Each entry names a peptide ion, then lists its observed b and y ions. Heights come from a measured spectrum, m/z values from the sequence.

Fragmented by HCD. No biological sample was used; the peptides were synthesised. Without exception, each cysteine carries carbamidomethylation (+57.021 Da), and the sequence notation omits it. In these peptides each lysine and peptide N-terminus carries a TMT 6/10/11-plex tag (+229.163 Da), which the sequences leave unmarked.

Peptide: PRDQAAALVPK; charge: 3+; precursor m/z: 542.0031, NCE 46
m/z: 1052.605 Int.: 6 b8
m/z: 939.521 Int.: 26 b7
m/z: 868.484 Int.: 23 b6
m/z: 797.447 Int.: 10 b5
m/z: 726.410 Int.: 5 b4
m/z: 598.351 Int.: 13 b3
m/z: 572.397 Int.: 5 y3
m/z: 526.806 Int.: 2 b8 2+
m/z: 483.324 Int.: 2 b2
m/z: 473.328 Int.: 100 y2
m/z: 470.264 Int.: 22 b7 2+
m/z: 434.746 Int.: 33 b6 2+
m/z: 399.227 Int.: 17 b5 2+
m/z: 376.276 Int.: 48 y1
m/z: 363.708 Int.: 8 b4 2+
m/z: 299.679 Int.: 19 b3 2+
m/z: 242.166 Int.: 3 b2 2+
m/z: 237.168 Int.: 7 y2 2+

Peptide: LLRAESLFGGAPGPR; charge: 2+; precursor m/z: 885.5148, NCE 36
m/z: 1595.911 Int.: 36 b14
m/z: 1498.858 Int.: 19 b13
m/z: 1344.784 Int.: 100 b11
m/z: 1273.747 Int.: 30 b10
m/z: 1216.725 Int.: 12 b9
m/z: 1158.590 Int.: 77 y12
m/z: 1087.553 Int.: 23 y11
m/z: 1012.635 Int.: 11 b7
m/z: 958.510 Int.: 64 y10
m/z: 899.551 Int.: 9 b6
m/z: 871.478 Int.: 11 y9
m/z: 812.519 Int.: 34 b5
m/z: 758.394 Int.: 16 y8
m/z: 749.933 Int.: 30 b13 2+
m/z: 721.422 Int.: 8 b12 2+
m/z: 714.391 Int.: 20 y14 2+
m/z: 683.477 Int.: 8 b4
m/z: 672.896 Int.: 48 b11 2+
m/z: 657.849 Int.: 11 y13 2+
m/z: 637.377 Int.: 42 b10 2+
m/z: 612.439 Int.: 25 b3
m/z: 611.326 Int.: 16 y7
m/z: 608.866 Int.: 8 b9 2+
m/z: 554.305 Int.: 9 y6
m/z: 497.283 Int.: 9 y5
m/z: 456.338 Int.: 28 b2
m/z: 426.246 Int.: 61 y4
m/z: 343.254 Int.: 62 b1
m/z: 272.172 Int.: 16 y2
m/z: 175.119 Int.: 38 y1

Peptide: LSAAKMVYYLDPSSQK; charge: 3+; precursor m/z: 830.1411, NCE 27
m/z: 1713.965 Int.: 4 b11
m/z: 1598.938 Int.: 1 b10
m/z: 1485.854 Int.: 4 b9
m/z: 1428.757 Int.: 3 y10
m/z: 1329.689 Int.: 7 y9
m/z: 1322.791 Int.: 3 b8
m/z: 1166.625 Int.: 32 y8
m/z: 1159.727 Int.: 4 b7
m/z: 1073.585 Int.: 4 y15 2+
m/z: 1060.659 Int.: 4 b6
m/z: 1030.069 Int.: 1 y14 2+
m/z: 1003.562 Int.: 10 y7
m/z: 929.618 Int.: 3 b5
m/z: 890.478 Int.: 17 y6
m/z: 857.486 Int.: 65 b11 2+
m/z: 799.973 Int.: 13 b10 2+
m/z: 775.451 Int.: 100 y5
m/z: 743.431 Int.: 22 b9 2+
m/z: 678.398 Int.: 7 y4
m/z: 661.899 Int.: 29 b8 2+
m/z: 591.366 Int.: 9 y3
m/z: 580.367 Int.: 28 b7 2+
m/z: 572.361 Int.: 3 b4
m/z: 530.833 Int.: 20 b6 2+
m/z: 504.334 Int.: 6 y2
m/z: 501.323 Int.: 4 b3
m/z: 465.313 Int.: 7 b5 2+
m/z: 445.743 Int.: 1 y6 2+
m/z: 430.286 Int.: 4 b2
m/z: 388.229 Int.: 7 y5 2+
m/z: 376.276 Int.: 15 y1
m/z: 343.254 Int.: 12 b1

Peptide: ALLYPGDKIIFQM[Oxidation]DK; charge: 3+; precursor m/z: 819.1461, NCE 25
m/z: 1139.633 Int.: 5 y7
m/z: 1078.115 Int.: 23 y14 2+
m/z: 1040.581 Int.: 85 b14 2+
m/z: 1026.549 Int.: 13 y6
m/z: 1021.573 Int.: 21 y13 2+
m/z: 983.068 Int.: 7 b13 2+
m/z: 965.031 Int.: 38 y12 2+
m/z: 959.540 Int.: 57 b7
m/z: 913.465 Int.: 22 y5
m/z: 909.550 Int.: 16 b12 2+
m/z: 883.500 Int.: 64 y11 2+
m/z: 845.521 Int.: 18 b11 2+
m/z: 771.987 Int.: 54 b10 2+
m/z: 766.397 Int.: 12 y4
m/z: 748.949 Int.: 100 y8 2+
m/z: 715.445 Int.: 34 b9 2+
m/z: 690.439 Int.: 39 b4
m/z: 658.903 Int.: 14 b8 2+
m/z: 638.338 Int.: 5 y3
m/z: 527.375 Int.: 31 b3
m/z: 491.303 Int.: 5 y2
m/z: 414.291 Int.: 18 b2
m/z: 376.276 Int.: 73 y1
m/z: 301.207 Int.: 21 b1

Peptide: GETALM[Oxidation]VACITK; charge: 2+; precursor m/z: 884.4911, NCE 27
m/z: 1392.706 Int.: 5 b11
m/z: 1352.748 Int.: 8 y10
m/z: 1291.659 Int.: 10 b10
m/z: 1251.700 Int.: 5 y9
m/z: 1180.663 Int.: 8 y8
m/z: 1178.575 Int.: 7 b9
m/z: 1067.579 Int.: 13 y7
m/z: 1018.544 Int.: 19 b8
m/z: 947.507 Int.: 32 b7
m/z: 920.544 Int.: 41 y6
m/z: 848.439 Int.: 39 b6
m/z: 821.475 Int.: 79 y5
m/z: 750.438 Int.: 59 y4
m/z: 701.403 Int.: 77 b5
m/z: 590.407 Int.: 34 y3
m/z: 588.319 Int.: 68 b4
m/z: 517.282 Int.: 46 b3
m/z: 477.323 Int.: 97 y2
m/z: 416.234 Int.: 74 b2
m/z: 376.276 Int.: 100 y1
m/z: 287.192 Int.: 18 b1

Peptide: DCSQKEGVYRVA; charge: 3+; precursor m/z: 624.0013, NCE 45
m/z: 1150.678 Int.: 2 y8
m/z: 793.420 Int.: 13 y7
m/z: 763.390 Int.: 24 b9 2+
m/z: 720.318 Int.: 25 b4
m/z: 683.388 Int.: 3 y10 2+
m/z: 681.858 Int.: 28 b8 2+
m/z: 664.378 Int.: 51 y6
m/z: 639.872 Int.: 3 y9 2+
m/z: 632.324 Int.: 88 b7 2+
m/z: 607.356 Int.: 6 y5
m/z: 603.813 Int.: 42 b6 2+
m/z: 592.260 Int.: 23 b3
m/z: 575.843 Int.: 5 y8 2+
m/z: 539.292 Int.: 34 b5 2+
m/z: 508.288 Int.: 16 y4
m/z: 505.228 Int.: 29 b2
m/z: 397.214 Int.: 2 y7 2+
m/z: 345.197 Int.: 100 b1
m/z: 189.123 Int.: 20 y2

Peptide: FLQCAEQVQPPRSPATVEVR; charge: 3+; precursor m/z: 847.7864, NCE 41
m/z: 1208.675 Int.: 4 y11
m/z: 1205.619 Int.: 6 b8
m/z: 1134.586 Int.: 4 b18 2+
m/z: 1106.550 Int.: 22 b7
m/z: 1083.060 Int.: 5 y19 2+
m/z: 1026.518 Int.: 4 y18 2+
m/z: 1020.530 Int.: 4 b16 2+
m/z: 978.492 Int.: 24 b6
m/z: 970.007 Int.: 4 b15 2+
m/z: 962.489 Int.: 8 y17 2+
m/z: 858.468 Int.: 17 y8
m/z: 849.449 Int.: 22 b5
m/z: 846.955 Int.: 3 y15 2+
m/z: 842.446 Int.: 5 b12 2+
m/z: 782.434 Int.: 8 y14 2+
m/z: 778.412 Int.: 25 b4
m/z: 771.436 Int.: 21 y7
m/z: 674.383 Int.: 3 y6
m/z: 668.870 Int.: 4 y12 2+
m/z: 618.381 Int.: 42 b3
m/z: 604.841 Int.: 16 y11 2+
m/z: 603.346 Int.: 3 y5
m/z: 502.298 Int.: 5 y4
m/z: 490.323 Int.: 30 b2
m/z: 403.230 Int.: 5 y3
m/z: 377.239 Int.: 54 b1
m/z: 274.187 Int.: 100 y2
m/z: 175.119 Int.: 69 y1

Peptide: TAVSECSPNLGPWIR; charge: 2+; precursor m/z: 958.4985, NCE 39
m/z: 1585.779 Int.: 1 y14
m/z: 1514.742 Int.: 1 y13
m/z: 1415.674 Int.: 5 y12
m/z: 1345.662 Int.: 2 b11
m/z: 1328.642 Int.: 3 y11
m/z: 1288.641 Int.: 2 b10
m/z: 1199.599 Int.: 7 y10
m/z: 1175.556 Int.: 6 b9
m/z: 1039.568 Int.: 6 y9
m/z: 964.461 Int.: 14 b7
m/z: 952.536 Int.: 13 y8
m/z: 877.429 Int.: 11 b6
m/z: 855.484 Int.: 2 y7
m/z: 741.441 Int.: 6 y6
m/z: 717.398 Int.: 15 b5
m/z: 664.824 Int.: 2 y11 2+
m/z: 628.357 Int.: 15 y5
m/z: 588.355 Int.: 18 b4
m/z: 571.335 Int.: 11 y4
m/z: 501.323 Int.: 46 b3
m/z: 402.255 Int.: 100 b2
m/z: 331.218 Int.: 80 b1
m/z: 288.203 Int.: 9 y2
m/z: 175.119 Int.: 61 y1

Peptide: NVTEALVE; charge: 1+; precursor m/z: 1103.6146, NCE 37
m/z: 956.561 Int.: 5 b7
m/z: 857.493 Int.: 27 b6
m/z: 744.409 Int.: 89 b5
m/z: 673.372 Int.: 100 b4
m/z: 544.329 Int.: 37 b3
m/z: 443.282 Int.: 42 b2
m/z: 344.213 Int.: 68 b1
m/z: 247.129 Int.: 2 y2

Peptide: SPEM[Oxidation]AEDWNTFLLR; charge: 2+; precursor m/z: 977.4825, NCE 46
m/z: 1264.632 Int.: 8 y10
m/z: 1193.595 Int.: 4 y9
m/z: 1064.552 Int.: 10 y8
m/z: 1005.440 Int.: 8 b7
m/z: 949.525 Int.: 68 y7
m/z: 763.446 Int.: 9 y6
m/z: 761.370 Int.: 3 b5
m/z: 690.333 Int.: 5 b4
m/z: 649.403 Int.: 10 y5
m/z: 548.355 Int.: 24 y4
m/z: 543.298 Int.: 41 b3
m/z: 414.255 Int.: 2 b2
m/z: 401.287 Int.: 11 y3
m/z: 317.202 Int.: 94 b1
m/z: 288.203 Int.: 20 y2
m/z: 175.119 Int.: 100 y1

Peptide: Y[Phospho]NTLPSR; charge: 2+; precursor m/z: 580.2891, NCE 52
m/z: 688.290 Int.: 20 b3
m/z: 687.378 Int.: 3 y6
m/z: 587.243 Int.: 66 b2
m/z: 573.336 Int.: 8 y5
m/z: 473.200 Int.: 45 b1
m/z: 472.288 Int.: 18 y4
m/z: 359.204 Int.: 54 y3
m/z: 262.151 Int.: 9 y2
m/z: 175.119 Int.: 100 y1

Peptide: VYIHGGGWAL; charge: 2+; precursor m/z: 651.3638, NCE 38
m/z: 913.509 Int.: 6 b7
m/z: 856.488 Int.: 3 b6
m/z: 799.466 Int.: 2 b5
m/z: 742.445 Int.: 10 b4
m/z: 697.342 Int.: 2 y7
m/z: 605.386 Int.: 48 b3
m/z: 585.817 Int.: 19 b9 2+
m/z: 550.298 Int.: 14 b8 2+
m/z: 492.302 Int.: 34 b2
m/z: 457.258 Int.: 100 b7 2+
m/z: 428.748 Int.: 48 b6 2+
m/z: 400.237 Int.: 29 b5 2+
m/z: 329.239 Int.: 13 b1
m/z: 203.139 Int.: 5 y2
m/z: 132.102 Int.: 4 y1

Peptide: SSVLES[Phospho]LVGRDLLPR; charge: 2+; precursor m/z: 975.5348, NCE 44
m/z: 745.429 Int.: 41 b5
m/z: 724.387 Int.: 4 y12 2+
m/z: 616.387 Int.: 41 b4
m/z: 613.367 Int.: 16 y5
m/z: 503.303 Int.: 61 b3
m/z: 498.340 Int.: 100 y4
m/z: 404.234 Int.: 72 b2
m/z: 385.256 Int.: 12 y3
m/z: 317.202 Int.: 45 b1
m/z: 272.172 Int.: 54 y2
m/z: 175.119 Int.: 49 y1

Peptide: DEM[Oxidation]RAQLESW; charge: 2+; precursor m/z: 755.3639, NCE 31
m/z: 1165.531 Int.: 22 y9
m/z: 1089.556 Int.: 5 b7
m/z: 1036.488 Int.: 17 y8
m/z: 889.453 Int.: 19 y7
m/z: 733.352 Int.: 6 y6
m/z: 662.314 Int.: 100 y5
m/z: 653.319 Int.: 53 b9 2+
m/z: 609.803 Int.: 78 b8 2+
m/z: 545.282 Int.: 9 b7 2+
m/z: 534.256 Int.: 8 y4
m/z: 488.740 Int.: 10 b6 2+
m/z: 474.240 Int.: 49 b2
m/z: 424.710 Int.: 6 b5 2+
m/z: 421.172 Int.: 6 y3
m/z: 345.197 Int.: 58 b1
m/z: 292.129 Int.: 60 y2
m/z: 205.097 Int.: 43 y1